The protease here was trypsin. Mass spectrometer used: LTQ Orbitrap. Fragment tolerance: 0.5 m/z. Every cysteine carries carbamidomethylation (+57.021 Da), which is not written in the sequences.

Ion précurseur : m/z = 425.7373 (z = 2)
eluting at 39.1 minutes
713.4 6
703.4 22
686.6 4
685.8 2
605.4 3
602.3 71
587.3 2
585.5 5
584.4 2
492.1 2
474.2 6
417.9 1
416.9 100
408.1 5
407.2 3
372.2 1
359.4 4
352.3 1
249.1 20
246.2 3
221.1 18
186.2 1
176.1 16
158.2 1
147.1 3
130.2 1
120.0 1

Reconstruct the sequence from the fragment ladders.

The precursor m/z of 425.7373 at charge 2+ translates to a neutral mass of 849.460 Da.

y ladder, read from the C-terminal end, beginning with water plus a proton (19.018):
y1 147.1: +128.1 = K/Q
y2 246.2: +99.1 = V
y3 359.4: +113.2 = L/I
y5 602.3: +242.9 = possibly D + K/Q, or E + N, or G + W, or R + S
y6 703.4: +101.1 = T
Last y ion to whole peptide (MH+): 147.1 = F

b ladder, starting at 1.007 for a proton, read from the N-terminus:
b2 249.1: +248.1 = possibly F + T, or M(+15.99) + T
b4 492.1: +243.0 = possibly D + K/Q, or E + N, or G + W, or R + S
b5 605.4: +113.3 = L/I
From the end of the b ladder to the whole peptide (MH+, less water): 227.1 = possibly A + R, or K/Q + V, or L/I + N

So far the sequence reads FT<gap 243.0>LV(K/Q), with masses in place of the unread parts. Mass does not tell L from I, so L stands for either.

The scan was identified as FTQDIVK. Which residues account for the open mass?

QD accounts for the 243.0 gap (calc. 243.086).
Total: 849.460 Da calculated, 849.460 Da from the precursor.

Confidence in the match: very high
Marked peaks:
  416.9 prec-H2O(2+)
  602.3 y5
  703.4 y6
  249.1 b2
  221.1 a2
  359.4 y3
  147.1 y1
  246.2 y2
  605.4 b5
  584.4 y5-H2O
  492.1 b4
  587.3 b5-H2O